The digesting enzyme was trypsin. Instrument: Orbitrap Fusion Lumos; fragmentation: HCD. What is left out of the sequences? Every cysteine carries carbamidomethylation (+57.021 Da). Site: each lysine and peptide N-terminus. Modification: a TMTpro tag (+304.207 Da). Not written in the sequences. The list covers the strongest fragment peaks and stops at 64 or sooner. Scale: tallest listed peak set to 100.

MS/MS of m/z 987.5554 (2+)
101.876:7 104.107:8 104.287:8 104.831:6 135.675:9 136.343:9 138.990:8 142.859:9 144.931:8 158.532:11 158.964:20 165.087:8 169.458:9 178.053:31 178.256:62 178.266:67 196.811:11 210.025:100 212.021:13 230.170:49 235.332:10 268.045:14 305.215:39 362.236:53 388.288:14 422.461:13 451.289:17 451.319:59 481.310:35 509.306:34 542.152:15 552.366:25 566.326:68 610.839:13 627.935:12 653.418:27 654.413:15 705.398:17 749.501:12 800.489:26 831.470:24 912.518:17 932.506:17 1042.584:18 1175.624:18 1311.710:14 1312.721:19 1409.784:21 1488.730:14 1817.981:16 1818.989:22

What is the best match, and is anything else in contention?
  GFGPPATNQFTTK	almost certain

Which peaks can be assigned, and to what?
305.215 intact tag, 362.236 b1, 451.319 y1, 481.310 a2, 509.306 b2, 552.366 y2, 566.326 b3, 653.418 y3, 800.489 y4, 831.470 b6, 932.506 b7, 1042.584 y6, 1311.710 y9, 1312.721 y9 isotope

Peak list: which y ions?
y1, y2, y3, y4, y6 and y9.

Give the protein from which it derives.
Receptor-type tyrosine-protein phosphatase mu (Ptprm, P28828), residues 570 to 582.

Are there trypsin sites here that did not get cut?
No.

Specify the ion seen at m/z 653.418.
The ion observed at m/z 653.418 is y3. It represents the last 3 residues (TTK), charge 1+.